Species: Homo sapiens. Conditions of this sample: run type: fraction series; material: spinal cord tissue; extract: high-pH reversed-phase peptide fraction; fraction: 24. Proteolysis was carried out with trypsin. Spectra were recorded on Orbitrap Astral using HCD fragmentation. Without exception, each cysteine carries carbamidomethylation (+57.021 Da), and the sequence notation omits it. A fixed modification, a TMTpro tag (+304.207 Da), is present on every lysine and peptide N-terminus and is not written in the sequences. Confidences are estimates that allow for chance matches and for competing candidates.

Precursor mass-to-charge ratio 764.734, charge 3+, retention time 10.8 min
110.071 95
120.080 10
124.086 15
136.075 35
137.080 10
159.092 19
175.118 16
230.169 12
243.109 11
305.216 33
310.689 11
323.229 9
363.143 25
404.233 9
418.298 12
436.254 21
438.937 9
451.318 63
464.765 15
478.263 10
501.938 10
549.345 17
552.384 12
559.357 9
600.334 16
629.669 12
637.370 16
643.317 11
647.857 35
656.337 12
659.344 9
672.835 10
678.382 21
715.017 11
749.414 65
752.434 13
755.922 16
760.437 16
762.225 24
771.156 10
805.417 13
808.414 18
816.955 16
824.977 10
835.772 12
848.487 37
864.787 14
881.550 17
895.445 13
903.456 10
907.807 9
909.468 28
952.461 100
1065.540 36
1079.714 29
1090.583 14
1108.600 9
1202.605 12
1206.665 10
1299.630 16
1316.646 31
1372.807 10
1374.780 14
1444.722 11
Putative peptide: MIEAVQNHIGSLNWGYR
Posterior probability: 0.99
Mods: only the fixed ones | Intensity explained: 49% | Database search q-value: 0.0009 | Source protein: Thioredoxin reductase 1, cytoplasmic (TXNRD1, Q16881) | Protein positions: 251-267 | Observed mass: 2291.180 Da | Order not fixed by the main ion series: L12-Y16
Annotation:
  110.071 imm. H
  136.075 imm. Y
  137.080 imm. Y M+1
  159.092 imm. W
  175.118 y1
  243.109 int QN
  305.216 whole tag
  436.254 b1
  549.345 b2
  678.382 b3
  749.414 b4
  808.414 y6
  848.487 b5
  895.445 y7
  952.461 y8
  1065.540 y9
  1090.583 b7
  1202.605 y10
  1299.630 y11-NH3
  1316.646 y11
  1444.722 y12